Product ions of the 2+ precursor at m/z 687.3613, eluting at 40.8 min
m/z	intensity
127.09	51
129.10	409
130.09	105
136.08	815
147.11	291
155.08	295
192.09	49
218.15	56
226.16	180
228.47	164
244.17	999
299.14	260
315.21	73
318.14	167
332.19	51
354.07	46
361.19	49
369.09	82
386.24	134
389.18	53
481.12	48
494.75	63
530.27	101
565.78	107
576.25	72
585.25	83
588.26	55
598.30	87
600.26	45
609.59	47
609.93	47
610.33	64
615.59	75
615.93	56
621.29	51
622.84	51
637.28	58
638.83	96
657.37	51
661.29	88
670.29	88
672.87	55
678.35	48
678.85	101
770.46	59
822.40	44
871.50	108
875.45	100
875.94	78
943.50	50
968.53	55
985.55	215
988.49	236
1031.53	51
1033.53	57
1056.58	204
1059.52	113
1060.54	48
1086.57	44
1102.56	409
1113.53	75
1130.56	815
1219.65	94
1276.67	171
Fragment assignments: 147.11 is y1, 244.17 is y2, 315.21 is y3, 386.24 is y4, 657.37 is y6, 770.46 is y7, 871.50 is y8, 985.55 is y9, 1056.58 is y10, 1219.65 is y11, 610.33 is y11 2+, 1276.67 is y12, 638.83 is y12 2+, 155.08 is b2, 318.14 is b3, 389.18 is b4, 988.49 is b9, 494.75 is b9 2+, 1059.52 is b10, 530.27 is b10 2+, 1130.56 is b11, 565.78 is b11 2+, 129.10 is y1-H2O, 130.09 is y1-NH3, 226.16 is y2-H2O, 968.53 is y9-NH3, 1113.53 is b11-NH3, 127.09 is a2, 361.19 is a4, 1031.53 is a10, 1102.56 is a11, 678.35 is precursor-H2O 2+, 678.85 is precursor-NH3 2+, 136.08 is immonium Y
Match: PGYANTLRDAAPK
How sure: 0.99
Next best: none in contention
Mods: none | Calculated monoisotopic mass: 1372.7099 Da | Mass error: -1.4 ppm | Cleavages seen: 11 of 12 | Protein match: Solute carrier family 25 member 3 (SLC25A3, Q00325) | Position in protein: 194-206 | Organism: Homo sapiens | Order not shown by the fragments: R8-D9

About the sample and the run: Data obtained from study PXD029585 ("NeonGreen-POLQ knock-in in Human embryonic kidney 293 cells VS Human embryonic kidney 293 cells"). Organism: Homo sapiens. Conditions of this sample: strain: HEK-293T; material: nuclear extract; extract: mNeonGreen-Trap immunoprecipitation. Proteins were digested with trypsin. MS instrument: Orbitrap Exploris 480 | fragmentation: HCD.